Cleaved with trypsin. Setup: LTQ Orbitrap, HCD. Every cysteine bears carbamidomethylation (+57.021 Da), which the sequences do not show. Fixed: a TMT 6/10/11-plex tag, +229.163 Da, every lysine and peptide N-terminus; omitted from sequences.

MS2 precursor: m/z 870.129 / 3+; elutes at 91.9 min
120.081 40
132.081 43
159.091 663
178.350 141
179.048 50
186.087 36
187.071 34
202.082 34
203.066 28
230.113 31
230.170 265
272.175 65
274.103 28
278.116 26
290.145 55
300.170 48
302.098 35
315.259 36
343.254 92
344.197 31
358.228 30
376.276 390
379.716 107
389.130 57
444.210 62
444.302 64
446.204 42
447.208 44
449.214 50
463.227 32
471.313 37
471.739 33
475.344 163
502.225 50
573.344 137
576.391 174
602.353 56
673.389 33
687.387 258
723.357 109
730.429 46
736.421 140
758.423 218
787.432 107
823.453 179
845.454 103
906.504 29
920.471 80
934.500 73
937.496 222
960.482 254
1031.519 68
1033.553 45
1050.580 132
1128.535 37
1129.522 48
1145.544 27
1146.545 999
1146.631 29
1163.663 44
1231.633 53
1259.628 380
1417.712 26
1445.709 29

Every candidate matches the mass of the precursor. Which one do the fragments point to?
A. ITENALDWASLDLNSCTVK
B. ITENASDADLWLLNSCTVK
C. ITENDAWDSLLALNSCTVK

ITENASDADLWLLNSCTVK, option B. Count the b and y ions that match: 12 for A, 19 for B and 11 for C.

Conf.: firm, 99%
Identified fragments: Imm-W at 159.091, NA internal at 186.087, DA internal at 187.071, NS internal at 202.082, SD internal at 203.066, whole tag at 230.170, LW-CO internal at 272.175, ASD internal at 274.103, LW internal at 300.170, DAD internal at 302.098, a1 at 315.259, b1 at 343.254, y1 at 376.276, SDAD internal at 389.130, b2 at 444.302, y2 at 475.344, b3 at 573.344, y3 at 576.391, b4 at 687.387, a5 at 730.429, y4 at 736.421, b5 at 758.423, y5 at 823.453, b6 at 845.454, y6-NH3 at 920.471, y6 at 937.496, b7 at 960.482, b8 at 1031.519, y7-NH3 at 1033.553, y7 at 1050.580, b9-H2O at 1128.535, b9-NH3 at 1129.522, b9 at 1146.545, y8-NH3 at 1146.631, y8 at 1163.663, a10 at 1231.633, b10 at 1259.628, a11 at 1417.712, b11 at 1445.709